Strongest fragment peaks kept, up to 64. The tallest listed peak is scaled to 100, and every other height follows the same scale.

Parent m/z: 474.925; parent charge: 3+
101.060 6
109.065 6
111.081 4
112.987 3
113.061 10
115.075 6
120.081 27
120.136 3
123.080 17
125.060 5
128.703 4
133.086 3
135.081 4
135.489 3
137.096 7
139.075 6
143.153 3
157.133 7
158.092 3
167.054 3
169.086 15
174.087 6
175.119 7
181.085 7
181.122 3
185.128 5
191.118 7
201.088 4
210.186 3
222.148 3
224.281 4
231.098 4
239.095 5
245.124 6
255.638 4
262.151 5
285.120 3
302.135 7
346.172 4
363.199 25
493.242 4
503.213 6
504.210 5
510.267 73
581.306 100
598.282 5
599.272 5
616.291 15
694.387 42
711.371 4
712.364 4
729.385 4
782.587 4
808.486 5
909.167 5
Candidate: NSTEALLLAFTSR
Assignment confidence: near certain
Modified residues: none; Elemental formula: C62H103N17O21; Theoretical neutral mass: 1421.7514 Da; Explained intensity: 70%; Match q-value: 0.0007; Protein's organism: Clostridioides difficile
Assigned peaks: imm F 120.081, int(AL-CO) 157.133, y1-NH3 158.092, a2 174.087, y1 175.119, int(AL) 185.128, int(EA) 201.088, int(TE) 231.098, y2-NH3 245.124, y4(2+) 255.638, y2 262.151, b3-H2O 285.120, int(TEA) 302.135, y3-NH3 346.172, y3 363.199, y4-NH3 493.242, b5 503.213, y4 510.267, y5 581.306, b6-H2O 598.282, b6-NH3 599.272, b6 616.291, y6 694.387, b7-H2O 711.371, b7 729.385

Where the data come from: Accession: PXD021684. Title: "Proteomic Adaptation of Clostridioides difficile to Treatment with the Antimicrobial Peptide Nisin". The sample analysed here came from Clostridioides difficile 630. The sample: strain: 630Δerm; genotype: wild type; material: cells; medium: brain heart infusion; treatment: none (control, before nisin); time: 0 min; extract: membrane fraction; method: Q Exactive, top10 DDA. Proteolytic enzyme: trypsin. Peptides were fragmented with HCD.